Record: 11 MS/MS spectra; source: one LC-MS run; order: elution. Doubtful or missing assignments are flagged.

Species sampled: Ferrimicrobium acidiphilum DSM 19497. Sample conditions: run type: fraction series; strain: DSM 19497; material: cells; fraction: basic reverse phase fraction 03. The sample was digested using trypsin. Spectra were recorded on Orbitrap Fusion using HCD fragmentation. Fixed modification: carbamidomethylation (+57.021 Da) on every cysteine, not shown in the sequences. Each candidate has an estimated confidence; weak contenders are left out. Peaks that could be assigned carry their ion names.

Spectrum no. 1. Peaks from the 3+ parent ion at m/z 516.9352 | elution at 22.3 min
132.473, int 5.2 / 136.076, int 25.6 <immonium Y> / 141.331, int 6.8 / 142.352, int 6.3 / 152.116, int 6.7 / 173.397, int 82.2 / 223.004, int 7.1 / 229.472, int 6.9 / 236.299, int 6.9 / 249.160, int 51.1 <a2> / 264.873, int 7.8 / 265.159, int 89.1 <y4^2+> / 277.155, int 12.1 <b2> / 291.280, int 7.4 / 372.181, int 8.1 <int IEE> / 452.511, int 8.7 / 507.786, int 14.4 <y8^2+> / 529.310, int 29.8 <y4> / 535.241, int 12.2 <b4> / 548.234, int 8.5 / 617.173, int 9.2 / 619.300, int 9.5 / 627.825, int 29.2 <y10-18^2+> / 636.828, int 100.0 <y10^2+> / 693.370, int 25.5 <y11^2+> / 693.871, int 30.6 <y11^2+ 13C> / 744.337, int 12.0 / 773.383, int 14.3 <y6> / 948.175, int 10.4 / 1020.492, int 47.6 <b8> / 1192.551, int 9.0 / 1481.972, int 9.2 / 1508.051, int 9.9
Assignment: YIEELKEDPKER (prob. 90%)
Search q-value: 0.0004
Order not fixed by the main ion series: L5-K6, E7-D8, P9-R12

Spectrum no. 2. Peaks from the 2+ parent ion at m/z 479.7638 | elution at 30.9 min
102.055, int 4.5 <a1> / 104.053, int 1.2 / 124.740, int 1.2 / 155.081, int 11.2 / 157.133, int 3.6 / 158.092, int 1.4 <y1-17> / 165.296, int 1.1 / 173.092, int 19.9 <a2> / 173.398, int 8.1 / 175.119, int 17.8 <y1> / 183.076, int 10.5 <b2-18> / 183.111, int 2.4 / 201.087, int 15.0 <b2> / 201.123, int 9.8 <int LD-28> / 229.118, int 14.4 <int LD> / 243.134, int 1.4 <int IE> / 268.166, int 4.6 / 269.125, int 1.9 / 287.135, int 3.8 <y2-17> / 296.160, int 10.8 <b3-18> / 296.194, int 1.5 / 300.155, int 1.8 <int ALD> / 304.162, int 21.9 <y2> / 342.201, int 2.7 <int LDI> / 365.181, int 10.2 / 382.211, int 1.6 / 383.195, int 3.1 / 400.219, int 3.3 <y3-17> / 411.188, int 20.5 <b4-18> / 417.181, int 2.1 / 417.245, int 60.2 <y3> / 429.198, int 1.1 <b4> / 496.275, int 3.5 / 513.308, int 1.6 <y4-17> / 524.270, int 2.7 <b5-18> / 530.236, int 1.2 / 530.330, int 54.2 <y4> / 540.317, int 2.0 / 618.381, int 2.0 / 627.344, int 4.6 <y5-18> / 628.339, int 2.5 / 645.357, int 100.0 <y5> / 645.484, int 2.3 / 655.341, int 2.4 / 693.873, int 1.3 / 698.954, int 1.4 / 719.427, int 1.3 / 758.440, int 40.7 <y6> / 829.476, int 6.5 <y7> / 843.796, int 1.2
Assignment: EALDIIER (prob. 99%)
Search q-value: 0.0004
Order not fixed by the main ion series: none

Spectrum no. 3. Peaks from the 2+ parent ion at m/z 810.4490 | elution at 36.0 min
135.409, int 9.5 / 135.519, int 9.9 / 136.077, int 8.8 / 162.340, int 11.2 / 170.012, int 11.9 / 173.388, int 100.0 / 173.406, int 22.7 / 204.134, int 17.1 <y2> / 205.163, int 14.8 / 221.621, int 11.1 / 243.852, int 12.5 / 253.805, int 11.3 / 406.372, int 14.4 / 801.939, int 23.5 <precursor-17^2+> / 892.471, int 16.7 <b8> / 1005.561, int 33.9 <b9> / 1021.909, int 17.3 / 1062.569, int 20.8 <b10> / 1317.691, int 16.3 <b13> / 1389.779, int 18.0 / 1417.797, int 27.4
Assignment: RPSGSFIFLGPTGVGK (prob. 90%)
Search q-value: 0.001
Order not fixed by the main ion series: R1-F8, P11-G13, G15-K16

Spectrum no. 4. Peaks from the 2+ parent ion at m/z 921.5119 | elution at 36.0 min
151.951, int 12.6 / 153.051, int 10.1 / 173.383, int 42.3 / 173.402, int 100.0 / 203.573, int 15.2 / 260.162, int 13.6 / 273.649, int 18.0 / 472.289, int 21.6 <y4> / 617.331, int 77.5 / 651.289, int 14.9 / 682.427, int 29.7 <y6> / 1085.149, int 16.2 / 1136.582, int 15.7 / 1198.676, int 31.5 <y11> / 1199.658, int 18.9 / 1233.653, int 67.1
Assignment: ALTATSVQAM(ox)VAPLPLSR (prob. 60%) or something else (prob. 40%)

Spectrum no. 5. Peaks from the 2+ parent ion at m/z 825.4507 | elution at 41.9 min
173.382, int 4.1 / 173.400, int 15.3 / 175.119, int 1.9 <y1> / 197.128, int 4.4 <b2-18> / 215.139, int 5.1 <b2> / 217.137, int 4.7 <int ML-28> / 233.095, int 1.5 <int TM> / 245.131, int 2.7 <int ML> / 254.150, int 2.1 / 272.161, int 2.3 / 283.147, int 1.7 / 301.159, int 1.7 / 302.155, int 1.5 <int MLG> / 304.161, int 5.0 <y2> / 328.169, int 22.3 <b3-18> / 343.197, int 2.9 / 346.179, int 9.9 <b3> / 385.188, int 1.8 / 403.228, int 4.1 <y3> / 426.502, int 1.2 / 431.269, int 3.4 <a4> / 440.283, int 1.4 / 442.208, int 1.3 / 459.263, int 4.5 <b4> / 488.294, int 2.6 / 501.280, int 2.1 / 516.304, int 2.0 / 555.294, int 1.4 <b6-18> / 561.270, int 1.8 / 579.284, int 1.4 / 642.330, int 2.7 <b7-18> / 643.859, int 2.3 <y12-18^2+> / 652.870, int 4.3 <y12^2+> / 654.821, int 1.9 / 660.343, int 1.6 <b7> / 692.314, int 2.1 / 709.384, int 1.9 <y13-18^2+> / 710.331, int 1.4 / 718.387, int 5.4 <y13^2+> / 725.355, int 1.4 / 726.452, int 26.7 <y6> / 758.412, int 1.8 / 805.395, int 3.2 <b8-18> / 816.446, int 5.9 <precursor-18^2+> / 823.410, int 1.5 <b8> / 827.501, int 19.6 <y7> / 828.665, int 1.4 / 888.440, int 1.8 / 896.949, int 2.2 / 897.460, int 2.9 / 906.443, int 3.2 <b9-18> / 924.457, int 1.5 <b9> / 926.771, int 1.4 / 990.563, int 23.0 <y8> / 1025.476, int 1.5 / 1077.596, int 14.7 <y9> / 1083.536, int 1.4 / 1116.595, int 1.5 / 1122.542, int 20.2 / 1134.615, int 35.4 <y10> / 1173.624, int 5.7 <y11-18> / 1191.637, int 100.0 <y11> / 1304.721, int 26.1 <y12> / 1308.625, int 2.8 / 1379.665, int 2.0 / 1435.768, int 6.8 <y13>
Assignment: LTMLGGSYTPLLVER (prob. 99%)
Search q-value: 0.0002
Order not fixed by the main ion series: L1-T2, P10-L12

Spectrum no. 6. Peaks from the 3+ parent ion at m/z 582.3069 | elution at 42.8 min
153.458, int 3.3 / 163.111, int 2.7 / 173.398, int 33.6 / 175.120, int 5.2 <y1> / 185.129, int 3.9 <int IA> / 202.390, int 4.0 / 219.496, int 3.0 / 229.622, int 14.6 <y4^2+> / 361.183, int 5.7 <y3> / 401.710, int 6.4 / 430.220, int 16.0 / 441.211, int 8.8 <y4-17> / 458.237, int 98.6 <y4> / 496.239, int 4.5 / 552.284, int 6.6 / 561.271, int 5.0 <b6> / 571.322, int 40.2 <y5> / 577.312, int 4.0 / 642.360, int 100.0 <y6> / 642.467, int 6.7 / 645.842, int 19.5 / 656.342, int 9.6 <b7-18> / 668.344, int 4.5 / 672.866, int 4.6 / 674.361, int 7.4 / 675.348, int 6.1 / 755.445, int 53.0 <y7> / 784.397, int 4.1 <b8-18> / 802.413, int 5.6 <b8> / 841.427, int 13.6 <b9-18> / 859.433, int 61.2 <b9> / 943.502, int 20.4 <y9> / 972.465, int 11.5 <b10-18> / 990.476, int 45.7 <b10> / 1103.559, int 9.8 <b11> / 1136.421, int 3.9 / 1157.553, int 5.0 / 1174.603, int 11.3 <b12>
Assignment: SPFAGTLQGMIALPGER (prob. 98%)
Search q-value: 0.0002
Order not fixed by the main ion series: S1-T6, L7-Q8, G15-E16

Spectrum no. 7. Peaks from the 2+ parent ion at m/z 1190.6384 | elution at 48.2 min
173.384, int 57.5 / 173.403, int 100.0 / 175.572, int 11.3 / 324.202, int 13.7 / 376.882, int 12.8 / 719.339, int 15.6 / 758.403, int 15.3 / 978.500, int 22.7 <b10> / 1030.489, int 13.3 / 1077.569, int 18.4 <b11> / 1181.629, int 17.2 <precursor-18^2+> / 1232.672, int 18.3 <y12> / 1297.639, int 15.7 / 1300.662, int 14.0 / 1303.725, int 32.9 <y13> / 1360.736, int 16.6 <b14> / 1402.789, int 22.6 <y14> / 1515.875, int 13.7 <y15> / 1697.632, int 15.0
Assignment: GIAADQATHLVAVLGELSEASSLK (prob. 60%) or something else (prob. 40%)

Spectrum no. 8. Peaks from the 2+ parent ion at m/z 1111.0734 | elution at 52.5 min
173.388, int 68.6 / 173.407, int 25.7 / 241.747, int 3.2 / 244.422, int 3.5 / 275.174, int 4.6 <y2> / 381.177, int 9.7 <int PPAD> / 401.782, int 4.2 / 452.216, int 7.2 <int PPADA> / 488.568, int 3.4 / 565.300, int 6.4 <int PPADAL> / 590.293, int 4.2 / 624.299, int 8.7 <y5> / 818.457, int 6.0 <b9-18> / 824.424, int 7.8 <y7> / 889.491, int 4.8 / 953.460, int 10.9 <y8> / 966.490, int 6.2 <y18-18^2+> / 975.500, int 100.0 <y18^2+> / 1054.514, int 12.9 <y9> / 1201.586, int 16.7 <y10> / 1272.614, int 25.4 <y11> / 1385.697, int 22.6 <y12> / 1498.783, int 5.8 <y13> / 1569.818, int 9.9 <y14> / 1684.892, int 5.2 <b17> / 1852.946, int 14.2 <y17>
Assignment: LSAPPADALLAFTESLSFDQK (prob. 99%)
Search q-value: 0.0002
Order not fixed by the main ion series: L1-A3, P5-D7, S15-L16, F18-D19, Q20-K21

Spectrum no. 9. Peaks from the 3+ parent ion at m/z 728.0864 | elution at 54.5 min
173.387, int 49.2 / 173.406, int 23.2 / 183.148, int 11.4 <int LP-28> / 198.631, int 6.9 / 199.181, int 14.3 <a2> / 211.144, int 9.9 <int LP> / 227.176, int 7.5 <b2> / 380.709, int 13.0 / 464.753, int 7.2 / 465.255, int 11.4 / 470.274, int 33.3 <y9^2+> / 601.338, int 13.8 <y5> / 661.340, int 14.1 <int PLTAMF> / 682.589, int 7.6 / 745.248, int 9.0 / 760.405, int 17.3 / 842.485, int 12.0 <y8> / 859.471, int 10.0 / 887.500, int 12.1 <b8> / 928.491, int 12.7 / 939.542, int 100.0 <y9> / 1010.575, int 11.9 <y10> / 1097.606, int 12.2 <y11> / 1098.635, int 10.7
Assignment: LLPLTAMFVVSAPLGAALNQR (prob. 90%)
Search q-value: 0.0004
Order not fixed by the main ion series: P3-F8, L14-A16, A17-R21

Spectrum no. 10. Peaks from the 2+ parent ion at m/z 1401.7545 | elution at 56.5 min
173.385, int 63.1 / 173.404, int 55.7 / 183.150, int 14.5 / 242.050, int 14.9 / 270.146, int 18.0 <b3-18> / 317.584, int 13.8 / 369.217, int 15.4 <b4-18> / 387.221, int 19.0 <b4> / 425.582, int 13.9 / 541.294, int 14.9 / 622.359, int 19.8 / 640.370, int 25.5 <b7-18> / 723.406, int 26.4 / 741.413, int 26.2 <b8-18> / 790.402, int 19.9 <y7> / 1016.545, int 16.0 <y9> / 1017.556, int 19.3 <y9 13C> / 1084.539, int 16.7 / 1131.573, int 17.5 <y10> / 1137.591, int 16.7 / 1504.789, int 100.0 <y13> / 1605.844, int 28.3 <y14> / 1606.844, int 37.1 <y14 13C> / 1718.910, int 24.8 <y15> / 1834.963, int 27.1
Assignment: SVTVASLTPLDLTPYLDLIEAETNVK (prob. 90%)
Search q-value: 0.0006
Order not fixed by the main ion series: S1-V4, A5-D11, P14-L16, E20-K26

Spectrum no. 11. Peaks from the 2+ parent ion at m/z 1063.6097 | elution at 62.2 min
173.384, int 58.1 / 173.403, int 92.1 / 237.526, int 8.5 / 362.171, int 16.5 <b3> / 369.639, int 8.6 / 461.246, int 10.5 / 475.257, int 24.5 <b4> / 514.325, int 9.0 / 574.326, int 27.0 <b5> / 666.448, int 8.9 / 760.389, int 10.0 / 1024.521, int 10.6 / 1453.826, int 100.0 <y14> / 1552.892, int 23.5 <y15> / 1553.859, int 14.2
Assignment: FDVLVVPSVVAEAEQIILGK (prob. 60%) or something else (prob. 40%)